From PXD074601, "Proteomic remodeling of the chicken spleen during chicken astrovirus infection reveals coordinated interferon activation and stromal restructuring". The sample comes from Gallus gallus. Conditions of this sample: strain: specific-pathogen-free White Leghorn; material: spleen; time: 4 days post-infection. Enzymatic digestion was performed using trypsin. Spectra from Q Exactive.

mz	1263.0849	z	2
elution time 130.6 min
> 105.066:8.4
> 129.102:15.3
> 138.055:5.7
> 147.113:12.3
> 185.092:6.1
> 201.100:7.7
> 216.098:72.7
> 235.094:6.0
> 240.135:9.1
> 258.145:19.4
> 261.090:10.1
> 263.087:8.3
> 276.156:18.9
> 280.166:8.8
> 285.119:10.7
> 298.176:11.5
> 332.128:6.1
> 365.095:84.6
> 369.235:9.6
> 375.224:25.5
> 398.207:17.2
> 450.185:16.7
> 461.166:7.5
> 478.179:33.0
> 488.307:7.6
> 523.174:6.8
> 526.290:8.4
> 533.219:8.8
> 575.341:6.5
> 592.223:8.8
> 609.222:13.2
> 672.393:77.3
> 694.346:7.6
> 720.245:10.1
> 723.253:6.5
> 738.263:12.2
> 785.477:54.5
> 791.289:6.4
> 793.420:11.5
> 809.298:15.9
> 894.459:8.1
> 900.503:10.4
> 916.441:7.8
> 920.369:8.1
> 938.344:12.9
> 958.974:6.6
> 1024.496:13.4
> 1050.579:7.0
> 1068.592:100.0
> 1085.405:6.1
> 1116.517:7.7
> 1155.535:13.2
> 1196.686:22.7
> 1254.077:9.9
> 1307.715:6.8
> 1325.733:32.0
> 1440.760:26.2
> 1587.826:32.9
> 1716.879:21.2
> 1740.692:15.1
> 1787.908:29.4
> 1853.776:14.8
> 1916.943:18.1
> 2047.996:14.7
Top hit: SQC(+45.99)IMEAEFDEKPADLPSLVEK (very high)
Explained intensity: 87%
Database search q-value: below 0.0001
Protein match: Albumin (ALB, P19121)
Residues: 315-336
Species: Gallus gallus
Precursor neutral mass: 2524.155 Da
Explained peaks: 1068.592 [y10], 365.095 [b3], 672.393 [y6], 216.098 [b2], 785.477 [y7], 478.179 [b4], 1587.826 [y14], 1325.733 [y12], 1787.908 [y16], 1440.760 [y13], 375.224 [y3], 1196.686 [y11], 1716.879 [y15], 258.145 [y2-H2O], 276.156 [y2], 1916.943 [y17], 450.185 [a4], 809.298 [b7], 129.102 [y1-H2O], 1740.692 [b15], 1853.776 [b16], 2047.996 [y18], 1024.496 [y18++], 1155.535 [y20++], 609.222 [b5], 938.344 [b8], 147.113 [y1], 738.263 [b6], 298.176 [LPS internal], 900.503 [y8], 720.245 [b6-H2O], 261.090 [ME internal], 1254.077 [prec-H2O++], 280.166 [LPS-H2O internal], 526.290 [PSLVE internal], 263.087 [C(+45.99)I internal], 894.459 [y16++], 488.307 [y4], 1050.579 [y10-H2O], 523.174 [C(+45.99)IME internal], 1307.715 [y12-H2O], 958.974 [y17++], 575.341 [y5], 791.289 [b7-H2O], 185.092 [PS internal], 332.128 [MEA internal], 1085.405 [b9], 235.094 [C(+45.99)I-CO internal]